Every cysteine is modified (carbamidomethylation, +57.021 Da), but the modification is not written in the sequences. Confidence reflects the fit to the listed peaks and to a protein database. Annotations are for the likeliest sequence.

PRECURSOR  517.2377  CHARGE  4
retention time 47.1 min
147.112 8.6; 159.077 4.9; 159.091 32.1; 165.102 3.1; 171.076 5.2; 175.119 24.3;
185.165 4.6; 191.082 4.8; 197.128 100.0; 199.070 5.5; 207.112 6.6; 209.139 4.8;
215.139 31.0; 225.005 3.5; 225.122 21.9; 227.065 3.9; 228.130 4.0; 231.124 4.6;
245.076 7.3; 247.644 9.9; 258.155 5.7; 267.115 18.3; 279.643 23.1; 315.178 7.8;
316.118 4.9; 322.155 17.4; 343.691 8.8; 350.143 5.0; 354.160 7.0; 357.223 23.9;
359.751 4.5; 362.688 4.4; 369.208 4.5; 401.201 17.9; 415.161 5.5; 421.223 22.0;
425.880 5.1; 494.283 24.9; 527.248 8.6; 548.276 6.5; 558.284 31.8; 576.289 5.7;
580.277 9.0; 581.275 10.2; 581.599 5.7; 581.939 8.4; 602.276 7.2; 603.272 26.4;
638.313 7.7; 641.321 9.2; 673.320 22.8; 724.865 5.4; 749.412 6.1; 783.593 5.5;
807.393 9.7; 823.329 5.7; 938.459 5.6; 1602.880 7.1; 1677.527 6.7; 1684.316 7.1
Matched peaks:
- 175.12: y1
- 322.16: y2
- 421.22: y3
- 558.28: y4
- 279.64: y4^2
- 343.69: y5^2
- 401.20: y6^2
- 580.28: y9^2
- 673.32: y10^2
- 527.25: y12^3
- 258.16: y2-CH4SO
- 357.22: y3-CH4SO
- 494.28: y4-CH4SO
- 247.64: y4-CH4SO^2
- 369.21: y6-CH4SO^2
- 548.28: y9-CH4SO^2
- 641.32: y10-CH4SO^2
- 225.12: b2-H2O
- 354.16: b3-H2O
- 215.14: a2
- 159.09: imm(W)
Call: ELEDAYWKDDDKHVM(+15.99)R (99%)
Mods: oxidation on M15 | Share of listed intensity explained: 50% | Backbone bonds with an ion: 9 of 15 | Protein: Coiled-coil domain-containing protein 124 (CCDC124, Q96CT7) | Observed mass: 2064.922 Da

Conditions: Sample source (organism): Homo sapiens. Recorded for this sample: material: cultured cells; fraction: HILIC fraction 12. Proteins were digested with trypsin. The fragmentation method was HCD.